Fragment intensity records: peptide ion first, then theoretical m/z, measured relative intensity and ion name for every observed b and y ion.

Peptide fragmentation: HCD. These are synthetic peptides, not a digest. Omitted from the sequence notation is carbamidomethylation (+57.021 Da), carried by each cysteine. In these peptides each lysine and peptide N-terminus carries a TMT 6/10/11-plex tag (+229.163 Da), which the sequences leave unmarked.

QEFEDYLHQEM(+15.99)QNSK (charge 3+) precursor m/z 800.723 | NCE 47
```text
120.0811; 11.0 immonium F
358.2288; 40.0 b1+
376.2757; 25.0 y1+
463.3078; 23.0 y2+
487.2714; 48.0 b2+
577.3507; 12.0 y3+
634.3398; 19.0 b3+
705.4092; 5.0 y4+
763.3824; 16.0 b4+
878.4093; 100.0 b5+
1041.4727; 20.0 b6+
1154.5568; 6.0 b7+
```

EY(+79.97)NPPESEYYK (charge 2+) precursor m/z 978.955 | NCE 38
```text
359.2128; 53.0 b1+
376.2757; 51.0 y1+
539.3391; 35.0 y2+
572.7898; 3.0 y7++
602.2424; 31.0 b2+
621.3162; 19.0 y8++
702.4024; 36.0 y3+
716.2854; 100.0 b3+
813.3381; 21.0 b4+
831.4450; 10.0 y4+
918.4770; 23.0 y5+
1039.4335; 12.0 b6+
1047.5197; 6.0 y6+
1144.5724; 31.0 y7+
1241.6251; 62.0 y8+
1255.5082; 5.0 b8+
1355.6681; 6.0 y9+
1418.5714; 4.0 b9+
1581.6348; 2.0 b10+
1598.6978; 2.0 y10+
```

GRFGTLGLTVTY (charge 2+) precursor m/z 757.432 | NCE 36
```text
182.0812; 22.0 y1+
283.1288; 31.0 y2+
431.2608; 3.0 b6++
443.2928; 4.0 b2+
459.7716; 23.0 b7++
516.3136; 38.0 b8++
566.8375; 100.0 b9++
616.3716; 34.0 b10++
666.8955; 20.0 b11++
861.5144; 3.0 b6+
918.5359; 20.0 b7+
1031.6199; 16.0 b8+
1132.6676; 31.0 b9+
1231.7361; 7.0 b10+
```

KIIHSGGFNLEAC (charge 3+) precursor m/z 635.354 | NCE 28
```text
179.0485; 100.0 y1+
250.0856; 68.0 y2+
379.1282; 3.0 y3+
407.3018; 1.0 b3++
475.8312; 6.0 b4++
519.3472; 4.0 b5++
547.8580; 3.0 b6++
587.4281; 1.0 b1+
649.9029; 11.0 b8++
700.5121; 1.0 b2+
706.9244; 51.0 b9++
763.4664; 28.0 b10++
827.9877; 60.0 b11++
863.5062; 26.0 b12++
950.6552; 1.0 b4+
```

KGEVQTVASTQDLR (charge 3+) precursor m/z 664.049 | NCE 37
```text
175.1190; 17.0 y1+
288.2030; 100.0 y2+
294.2177; 2.0 b1++
322.7284; 2.0 b2++
387.2497; 34.0 b3++
403.2299; 2.0 y3+
436.7839; 13.0 b4++
500.8132; 38.0 b5++
531.2885; 2.0 y4+
551.3370; 43.0 b6++
600.8713; 24.0 b7++
632.3362; 4.0 y5+
636.3898; 23.0 b8++
679.9058; 8.0 b9++
719.3682; 11.0 y6+
730.4297; 2.0 b10++
773.4922; 7.0 b3+
790.4053; 23.0 y7+
794.4590; 1.0 b11++
851.9724; 22.0 b12++
872.5605; 5.0 b4+
889.4738; 11.0 y8+
908.5145; 4.0 b13++
990.5214; 13.0 y9+
1000.6191; 5.0 b5+
1118.5801; 6.0 y10+
1200.7352; 2.0 b7+
1217.6484; 3.0 y11+
1271.7723; 1.0 b8+
1403.7125; 3.0 y13+
```

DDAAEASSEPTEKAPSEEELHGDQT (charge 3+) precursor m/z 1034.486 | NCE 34
```text
248.1241; 4.0 y2+
345.1971; 33.0 b1+
420.1725; 4.0 y4+
460.2241; 88.0 b2+
531.2612; 31.0 b3+
557.2314; 100.0 y5+
602.2983; 40.0 b4+
670.3155; 21.0 y6+
731.3409; 64.0 b5+
799.3581; 6.0 y7+
802.3781; 39.0 b6+
835.4152; 5.0 y13++
889.4100; 23.0 b7+
895.4465; 79.0 b13++
899.9365; 3.0 y14++
928.4007; 7.0 y8+
930.9650; 82.0 b14++
976.4421; 15.0 b8+
979.4914; 5.0 b15++
998.9867; 16.0 y16++
1023.0074; 3.0 b16++
1057.4432; 1.0 y9+
1063.5079; 1.0 y17++
1087.5287; 24.0 b17++
1105.4846; 52.0 b9+
1107.0240; 1.0 y18++
1144.4753; 2.0 y10+
1152.0500; 29.0 b18++
1186.0586; 2.0 y20++
1216.5713; 77.0 b19++
1241.5281; 17.0 y11+
1250.5798; 4.0 y21++
1273.1133; 48.0 b20++
1303.5851; 4.0 b11+
1312.5652; 5.0 y12+
1321.6169; 3.0 y23++
1341.6428; 4.0 b21++
1432.6277; 6.0 b12+
1669.8231; 1.0 y13+
```

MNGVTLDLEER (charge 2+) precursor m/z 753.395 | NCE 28
```text
175.1190; 37.0 y1+
304.1616; 76.0 y2+
361.2107; 24.0 b1+
433.2041; 2.0 y3+
475.2536; 11.0 b2+
532.2751; 5.0 b3+
546.2882; 100.0 y4+
631.3435; 19.0 b4+
661.3151; 5.0 y5+
732.3912; 19.0 b5+
774.3992; 4.0 y6+
845.4752; 9.0 b6+
875.4469; 10.0 y7+
960.5022; 82.0 b7+
974.5153; 3.0 y8+
1031.5367; 8.0 y9+
1073.5863; 10.0 b8+
1145.5797; 18.0 y10+
1202.6288; 37.0 b9+
1331.6714; 13.0 b10+
```

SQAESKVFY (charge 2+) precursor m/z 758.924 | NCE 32
```text
317.2022; 22.0 b1+
329.1496; 4.0 y2+
445.2608; 18.0 b2+
516.2979; 17.0 b3+
545.3188; 68.0 b6++
594.8531; 92.0 b7++
645.3405; 38.0 b4+
668.3873; 100.0 b8++
732.3726; 15.0 b5+
785.4759; 8.0 y4+
872.5079; 31.0 y5+
1001.5505; 19.0 y6+
1072.5876; 23.0 y7+
1089.6305; 2.0 b6+
1200.6462; 21.0 y8+
```

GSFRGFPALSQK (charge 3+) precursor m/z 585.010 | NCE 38
```text
339.2003; 16.7 b4++
376.2757; 66.7 y1+
504.3343; 33.3 y2+
525.2901; 16.7 b8++
591.3663; 100.0 y3+
704.4504; 50.0 y4+
775.4875; 16.7 y5+
872.5403; 33.3 y6+
```

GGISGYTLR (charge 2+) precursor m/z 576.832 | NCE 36
```text
175.1190; 100.0 y1+
287.1917; 7.0 b1+
288.2030; 21.0 y2+
344.2131; 16.0 b2+
457.2972; 18.0 b3+
544.3292; 28.0 b4+
601.3507; 45.0 b5+
609.3355; 5.0 y5+
696.3675; 10.0 y6+
764.4140; 64.0 b6+
865.4617; 63.0 b7+
866.4730; 16.0 y8+
```

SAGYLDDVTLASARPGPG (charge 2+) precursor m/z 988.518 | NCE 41
```text
173.0921; 100.0 y2+
230.1135; 56.0 y3+
317.2022; 86.0 b1+
327.1663; 88.0 y4+
388.2393; 48.0 b2+
445.2608; 77.0 b3+
483.2674; 13.0 y5+
554.3045; 11.0 y6+
608.3242; 64.0 b4+
641.3365; 13.0 y7+
712.3737; 13.0 y8+
721.4082; 21.0 b5+
825.4577; 16.0 y9+
836.4351; 34.0 b6+
926.5054; 14.0 y10+
951.4621; 75.0 b7+
1025.5739; 52.0 y11+
1050.5305; 12.0 b8+
1140.6007; 33.0 y12+
1151.5781; 11.0 b9+
1255.6277; 10.0 y13+
1264.6622; 3.0 b10+
1335.6993; 2.0 b11+
1368.7118; 7.0 y14+
1531.7751; 3.0 y15+
1588.7965; 5.0 y16+
1659.8336; 3.0 y17+
```

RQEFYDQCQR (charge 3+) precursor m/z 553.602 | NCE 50
```text
175.1190; 100.0 y1+
193.6393; 30.9 b1++
257.6686; 14.9 b2++
303.1775; 25.5 y2+
322.1899; 90.4 b3++
386.2713; 54.2 b1+
395.7241; 24.5 b4++
463.2082; 13.8 y3+
477.2558; 14.9 b5++
514.3299; 7.4 b2+
534.7692; 71.3 b6++
591.2668; 59.6 y4+
598.7985; 2.1 b7++
643.3725; 20.2 b3+
706.2937; 25.5 y5+
790.4409; 9.6 b4+
869.3571; 13.8 y6+
953.5042; 3.2 b5+
1016.4254; 6.4 y7+
1068.5311; 10.6 b6+
1145.4680; 2.1 y8+
```